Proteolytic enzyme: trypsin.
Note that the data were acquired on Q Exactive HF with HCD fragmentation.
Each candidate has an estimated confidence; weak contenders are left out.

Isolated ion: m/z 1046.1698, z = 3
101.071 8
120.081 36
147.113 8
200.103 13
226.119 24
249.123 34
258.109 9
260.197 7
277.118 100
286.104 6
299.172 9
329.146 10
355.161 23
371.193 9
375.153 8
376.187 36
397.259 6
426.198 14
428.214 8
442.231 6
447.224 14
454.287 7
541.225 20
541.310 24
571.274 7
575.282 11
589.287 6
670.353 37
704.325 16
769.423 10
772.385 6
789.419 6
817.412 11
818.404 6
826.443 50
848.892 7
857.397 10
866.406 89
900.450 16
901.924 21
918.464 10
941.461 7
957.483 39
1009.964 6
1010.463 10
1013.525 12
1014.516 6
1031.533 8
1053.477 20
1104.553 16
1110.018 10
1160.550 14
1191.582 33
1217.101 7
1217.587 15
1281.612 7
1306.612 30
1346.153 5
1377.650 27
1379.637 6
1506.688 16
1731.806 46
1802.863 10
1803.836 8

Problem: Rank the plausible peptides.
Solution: FEVAQELTLSSEAPQEADSFMGVESGHIK
Assignment confidence: confident

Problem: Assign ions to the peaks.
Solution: y1 at 147.113; y2 at 260.197; y3 at 397.259; y5 at 541.310; y6 at 670.353; y7 at 769.423; y8 at 826.443; y9 at 957.483; y10 at 1104.553; y11 at 1191.582; y12 at 1306.612; y13 at 1377.650; y14 at 1506.688; y16 at 1731.806; y16^2 at 866.406; y17^2 at 901.924; y19^2 at 1009.964; y20^2 at 1053.477; y21^2 at 1110.018; y22^2 at 1160.550; y24^2 at 1281.612; b2 at 277.118; b3 at 376.187; b4 at 447.224; b5 at 575.282; b6 at 704.325; b7 at 817.412; b8 at 918.464; b9 at 1031.533; y16-H2O^2 at 857.397; b8-H2O at 900.450; b9-H2O at 1013.525; b9-NH3 at 1014.516; a2 at 249.123; a7 at 789.419; int AQ at 200.103; int PQ at 226.119; int QE at 258.109; int VAQ at 299.172; int AQE at 329.146; int PQE at 355.161; int QEL at 371.193; int SSEA at 375.153; int EAPQ at 426.198; int EVAQ at 428.214; int AQEL at 442.231; int PQEAD at 541.225; immonium Q at 101.071; immonium F at 120.081; y19^2 13C at 1010.463